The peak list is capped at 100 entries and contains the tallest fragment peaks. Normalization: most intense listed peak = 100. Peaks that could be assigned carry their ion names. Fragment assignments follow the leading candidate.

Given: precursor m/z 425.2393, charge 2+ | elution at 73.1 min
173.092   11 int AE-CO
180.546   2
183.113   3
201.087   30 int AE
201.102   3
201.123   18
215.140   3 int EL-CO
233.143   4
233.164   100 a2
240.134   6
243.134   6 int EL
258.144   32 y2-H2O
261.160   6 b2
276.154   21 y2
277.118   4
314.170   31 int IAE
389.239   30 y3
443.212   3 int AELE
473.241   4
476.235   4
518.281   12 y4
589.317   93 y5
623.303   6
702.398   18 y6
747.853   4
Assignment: FIAELEK 0.99
Mods: none | Calculated mass: 848.4644 Da | Intensity explained: 87% | Observed mass: 848.464 Da

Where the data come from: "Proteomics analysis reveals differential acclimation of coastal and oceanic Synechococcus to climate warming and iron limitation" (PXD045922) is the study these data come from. Two marine Synechococcus strains, an oceanic isolate (clade II) and a coastal isolate (clade CB5), were acclimated in semi-continuous triplicate cultures to iron-replete or iron-limited conditions at 27°C and 30°C to study how warming and iron limitation jointly shape physiology and the proteome. Proteomes were compared between temperature and iron treatments within each strain. Sample details: organism: Synechococcus sp; material: cells; medium: Aquil synthetic seawater. Protease: trypsin. The mass spectrometer was Q Exactive.